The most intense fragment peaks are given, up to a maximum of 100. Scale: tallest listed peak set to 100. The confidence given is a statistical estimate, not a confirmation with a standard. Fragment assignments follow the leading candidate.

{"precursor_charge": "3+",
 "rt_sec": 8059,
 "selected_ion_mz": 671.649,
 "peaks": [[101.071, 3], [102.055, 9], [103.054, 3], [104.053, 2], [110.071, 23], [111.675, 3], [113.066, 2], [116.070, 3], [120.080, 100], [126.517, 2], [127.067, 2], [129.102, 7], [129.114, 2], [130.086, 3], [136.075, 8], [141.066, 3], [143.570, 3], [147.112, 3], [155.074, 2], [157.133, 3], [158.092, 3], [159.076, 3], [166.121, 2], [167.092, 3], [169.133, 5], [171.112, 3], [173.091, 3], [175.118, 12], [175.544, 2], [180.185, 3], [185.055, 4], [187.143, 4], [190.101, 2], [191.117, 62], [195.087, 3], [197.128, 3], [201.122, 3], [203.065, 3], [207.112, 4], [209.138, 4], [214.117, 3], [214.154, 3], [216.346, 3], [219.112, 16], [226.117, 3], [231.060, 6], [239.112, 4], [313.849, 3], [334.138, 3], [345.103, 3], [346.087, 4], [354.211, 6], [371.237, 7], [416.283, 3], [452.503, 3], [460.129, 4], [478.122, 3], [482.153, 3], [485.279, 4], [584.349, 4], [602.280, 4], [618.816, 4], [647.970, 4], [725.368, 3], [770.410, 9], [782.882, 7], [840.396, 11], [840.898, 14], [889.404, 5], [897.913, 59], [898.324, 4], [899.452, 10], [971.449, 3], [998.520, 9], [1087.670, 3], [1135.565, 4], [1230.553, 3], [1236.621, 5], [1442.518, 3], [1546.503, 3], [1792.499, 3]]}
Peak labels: 175.118 [y1] | 371.237 [y3] | 485.279 [y4] | 584.349 [y5] | 770.410 [y7] | 899.452 [y8] | 998.520 [y9] | 1135.565 [y10] | 1236.621 [y11] | 618.816 [y11++] | 725.368 [y13++] | 782.882 [y14++] | 840.396 [y15++] | 897.913 [y16++] | 971.449 [y17++] | 219.112 [b2] | 334.138 [b3] | 158.092 [y1-NH3] | 354.211 [y3-NH3] | 889.404 [y16-NH3++] | 191.117 [a2] | 169.133 [int. PV-CO] | 197.128 [int. PV] | 201.122 [int. VT] | 203.065 [int. DD-CO] | 214.117 [int. NV] | 231.060 [int. DD] | 239.112 [int. TH] | 345.103 [int. DDN] | 346.087 [int. DDD] | 460.129 [int. DDDN] | 102.055 [imm E] | 110.071 [imm H] | 120.080 [imm F] | 129.114 [imm R] | 840.898 [y15++ iso1]
Match: AFDDDNVTHVEGEVNPVR (99%)
Explained intensity: 76%
Neutral mass: 2011.925 Da
Residues the ladder does not order: N6-V7, G12-E13, P16-V17

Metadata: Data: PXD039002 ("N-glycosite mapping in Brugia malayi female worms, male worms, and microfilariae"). The sample was obtained from Brugia malayi. Sample details: material: whole worms; time: adult male; treatment: PNGase F deglycosylation in 18O water; extract: total tryptic peptides (no enrichment). The proteins underwent trypsin digestion. These spectra were measured on Q Exactive.